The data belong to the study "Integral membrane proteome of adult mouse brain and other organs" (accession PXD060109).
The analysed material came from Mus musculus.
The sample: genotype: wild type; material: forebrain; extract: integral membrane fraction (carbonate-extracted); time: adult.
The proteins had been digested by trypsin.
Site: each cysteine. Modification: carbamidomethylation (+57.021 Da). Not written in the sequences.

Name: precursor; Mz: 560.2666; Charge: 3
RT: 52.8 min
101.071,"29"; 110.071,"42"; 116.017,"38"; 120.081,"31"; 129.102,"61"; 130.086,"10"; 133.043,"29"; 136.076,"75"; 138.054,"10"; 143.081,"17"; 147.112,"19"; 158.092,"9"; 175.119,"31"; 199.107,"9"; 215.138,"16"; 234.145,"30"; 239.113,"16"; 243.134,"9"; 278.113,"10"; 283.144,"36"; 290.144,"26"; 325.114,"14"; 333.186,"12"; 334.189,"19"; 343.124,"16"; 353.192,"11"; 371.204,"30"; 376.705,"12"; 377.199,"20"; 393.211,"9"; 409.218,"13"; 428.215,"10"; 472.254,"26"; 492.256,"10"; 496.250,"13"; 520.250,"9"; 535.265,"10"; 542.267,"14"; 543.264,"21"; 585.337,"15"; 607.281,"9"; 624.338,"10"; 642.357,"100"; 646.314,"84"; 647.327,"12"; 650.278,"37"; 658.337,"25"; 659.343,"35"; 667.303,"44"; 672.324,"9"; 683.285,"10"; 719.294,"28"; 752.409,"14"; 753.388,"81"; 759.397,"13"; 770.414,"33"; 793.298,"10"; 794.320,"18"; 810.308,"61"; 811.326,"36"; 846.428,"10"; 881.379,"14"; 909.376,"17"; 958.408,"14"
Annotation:
147.112 → y1 +K
234.145 → y2 +S
371.204 → y3 +H
472.254 → y4 +T
585.337 → y5 +L
642.357 → y6 +G
770.414 → y7 +Q
650.278 → b5
810.308 → b6 +C
909.376 → b7 +V
129.102 → y1-H2O
130.086 → y1-NH3
353.192 → y3-H2O
752.409 → y7-H2O
753.388 → y7-NH3
376.705 → y7-H2O^2
377.199 → y7-NH3^2
881.379 → a7
215.138 → int(LT)
239.113 → int(TH)
278.113 → int(YN)
409.218 → int(GLTH)
101.071 → Q immonium
110.071 → H immonium
133.043 → C(cam) immonium
136.076 → Y immonium
Putative peptide: KYNT[Formyl]DCVQGLTHSK [0.60]; or [Formyl]-KYNTDCVQGLTHSK [0.20]
Protein match: Sodium/potassium-transporting ATPase subunit alpha-3 (Atp1a3, Q6PIC6)
Protein positions: 44-57
Species: Mus musculus
Neutral mass: 1677.778 Da